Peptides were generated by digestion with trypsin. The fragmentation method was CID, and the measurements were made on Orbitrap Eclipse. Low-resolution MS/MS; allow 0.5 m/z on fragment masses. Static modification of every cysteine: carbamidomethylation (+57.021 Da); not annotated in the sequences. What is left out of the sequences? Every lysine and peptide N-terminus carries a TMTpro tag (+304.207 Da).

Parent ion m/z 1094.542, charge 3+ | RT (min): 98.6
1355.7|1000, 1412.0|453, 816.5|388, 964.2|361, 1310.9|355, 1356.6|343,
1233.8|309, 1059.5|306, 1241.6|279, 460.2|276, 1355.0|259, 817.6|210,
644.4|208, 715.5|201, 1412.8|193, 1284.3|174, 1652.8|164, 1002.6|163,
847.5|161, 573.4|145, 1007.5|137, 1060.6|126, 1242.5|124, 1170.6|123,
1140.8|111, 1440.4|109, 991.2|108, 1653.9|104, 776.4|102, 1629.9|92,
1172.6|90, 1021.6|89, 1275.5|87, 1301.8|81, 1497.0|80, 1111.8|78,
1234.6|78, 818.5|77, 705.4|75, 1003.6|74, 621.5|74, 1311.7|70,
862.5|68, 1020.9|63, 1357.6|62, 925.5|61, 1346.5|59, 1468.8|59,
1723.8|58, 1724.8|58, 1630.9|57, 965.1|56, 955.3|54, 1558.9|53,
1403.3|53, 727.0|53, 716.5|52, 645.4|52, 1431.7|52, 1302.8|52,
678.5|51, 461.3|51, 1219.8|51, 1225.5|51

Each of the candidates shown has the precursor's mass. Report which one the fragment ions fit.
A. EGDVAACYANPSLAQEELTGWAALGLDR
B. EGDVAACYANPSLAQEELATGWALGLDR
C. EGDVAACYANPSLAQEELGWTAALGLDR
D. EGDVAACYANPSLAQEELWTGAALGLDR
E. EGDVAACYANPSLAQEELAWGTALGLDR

Choice C, EGDVAACYANPSLAQEELGWTAALGLDR.

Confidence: very high, 99%
Peak annotations: b10 at 1355.7 | b24^2+ at 1412.0 | y8 at 816.5 | y18^2+ at 964.2 | b22-H2O^2+ at 1310.9 | b10 isotope at 1356.6 | b20^2+ at 1233.8 | y10 at 1059.5 | b9 at 1241.6 | y4 at 460.2 | b23^2+ at 1355.0 | y8 isotope at 817.6 | y6 at 644.4 | y7 at 715.5 | b21^2+ at 1284.3 | b13 at 1652.8 | y9 at 1002.6 | b6 at 847.5 | y5 at 573.4 | b7 at 1007.5 | y10 isotope at 1060.6 | b9 isotope at 1242.5 | b8 at 1170.6 | b19^2+ at 1140.8 | b25^2+ at 1440.4 | b16^2+ at 991.2 | b13 isotope at 1653.9 | b5 at 776.4 | y15 at 1629.9 | y11 at 1172.6 | y12 at 1301.8 | b26^2+ at 1497.0 | b4 at 705.4 | y9 isotope at 1003.6 | b14^2+ at 862.5 | y19^2+ at 1020.9 | b14 at 1723.8 | b14 isotope at 1724.8 | y15 isotope at 1630.9 | y14 at 1558.9 | y7 isotope at 716.5 | y6 isotope at 645.4 | y12 isotope at 1302.8 | y4 isotope at 461.3